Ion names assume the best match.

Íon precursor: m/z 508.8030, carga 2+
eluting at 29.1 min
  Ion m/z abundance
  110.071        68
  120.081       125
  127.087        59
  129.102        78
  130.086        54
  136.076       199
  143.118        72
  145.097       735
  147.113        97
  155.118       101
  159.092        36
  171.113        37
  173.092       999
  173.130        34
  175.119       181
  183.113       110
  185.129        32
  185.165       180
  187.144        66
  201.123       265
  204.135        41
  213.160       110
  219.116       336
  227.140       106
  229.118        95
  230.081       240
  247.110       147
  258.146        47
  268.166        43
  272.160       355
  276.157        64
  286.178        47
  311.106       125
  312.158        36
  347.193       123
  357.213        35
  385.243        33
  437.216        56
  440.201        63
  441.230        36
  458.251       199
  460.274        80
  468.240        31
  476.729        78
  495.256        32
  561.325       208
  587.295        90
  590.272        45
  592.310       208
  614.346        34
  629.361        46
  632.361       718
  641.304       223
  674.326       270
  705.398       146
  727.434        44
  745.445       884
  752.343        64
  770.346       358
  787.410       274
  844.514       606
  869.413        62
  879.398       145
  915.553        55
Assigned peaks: 147.113 (y(1)), 276.157 (y(2)), 347.193 (y(3)), 460.274 (y(4)), 561.325 (y(5)), 632.361 (y(6)), 745.445 (y(7)), 844.514 (y(8)), 915.553 (y(9)), 173.092 (b(2)), 272.160 (b(3)), 385.243 (b(4)), 129.102 (y(1)-H2O), 130.086 (y(1)-NH3), 258.146 (y(2)-H2O), 614.346 (y(6)-H2O), 727.434 (y(7)-H2O), 145.097 (a(2)), 143.118 (internal AV-CO), 171.113 (internal AV), 185.129 (internal LA), 185.165 (internal VL-CO), 213.160 (internal VL), 268.166 (internal LAT-H2O), 286.178 (internal LAT), 357.213 (internal ATLA)
Candidate: TAVLATLAEK
Conf.: 0.99
PTMs: none | Theoretical neutral mass: 1015.5914 Da | Mass error: +0.1 ppm | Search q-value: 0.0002 | Residues whose order the peaks leave open: none
Likely interfering peptide: M[+15.9949]VEGFFDR (2+), giving 175.119 (y(1)), 247.110 (b(2)), 437.216 (y(3)), 641.304 (y(5)), 770.346 (y(6)), 869.413 (y(7))

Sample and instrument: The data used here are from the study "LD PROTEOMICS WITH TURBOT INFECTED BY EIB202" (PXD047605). Material from Scophthalmus maximus was analysed. Conditions of this sample: material: liver lipid droplets; time: 48 hours post-injection; treatment: PBS injection (control). Protein cleavage by trypsin. The spectra come from Q Exactive HF, and fragmentation was by HCD.